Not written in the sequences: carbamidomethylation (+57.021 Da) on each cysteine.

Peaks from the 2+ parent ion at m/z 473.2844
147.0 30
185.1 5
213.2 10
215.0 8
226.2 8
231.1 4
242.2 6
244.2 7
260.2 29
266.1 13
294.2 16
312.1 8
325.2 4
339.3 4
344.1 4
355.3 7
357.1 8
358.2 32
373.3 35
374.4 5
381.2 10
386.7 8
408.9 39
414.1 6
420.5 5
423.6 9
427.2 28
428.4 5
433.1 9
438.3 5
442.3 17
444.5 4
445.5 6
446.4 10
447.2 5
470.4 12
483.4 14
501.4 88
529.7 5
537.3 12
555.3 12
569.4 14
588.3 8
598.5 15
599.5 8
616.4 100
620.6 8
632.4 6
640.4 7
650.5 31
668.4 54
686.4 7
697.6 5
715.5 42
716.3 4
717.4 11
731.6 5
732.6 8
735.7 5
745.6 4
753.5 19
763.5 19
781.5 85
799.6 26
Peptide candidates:
- ETVDKLLK 99%
Modified residues: none
Molecular formula: C42H76N10O14
Precursor mass error: -0.0 ppm
Bonds covered: 7 of 7
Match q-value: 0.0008
Fragment matches: 147.0 is y1 | 213.2 is b2-H2O | 231.1 is b2 | 242.2 is y2-H2O | 260.2 is y2 | 312.1 is b3-H2O | 355.3 is y3-H2O | 358.2 is y6²⁺ | 373.3 is y3 | 374.4 is y3 isotope | 408.9 is y7²⁺ | 427.2 is b4-H2O | 428.4 is b4-H2O isotope | 483.4 is y4-H2O | 501.4 is y4 | 555.3 is b5-H2O | 616.4 is y5 | 668.4 is b6-H2O | 686.4 is b6 | 715.5 is y6 | 781.5 is b7-H2O | 799.6 is b7 or y7-NH3

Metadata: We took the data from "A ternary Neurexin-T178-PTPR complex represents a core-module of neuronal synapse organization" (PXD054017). Species in the dataset: Mus musculus and Rattus norvegicus. Recorded for this sample: material: brain membrane fraction; treatment: affinity purification with anti-GBRA1; method: Orbitrap Elite, CID top10. Proteolysis was carried out with trypsin. Fragment tolerance: 0.5 m/z.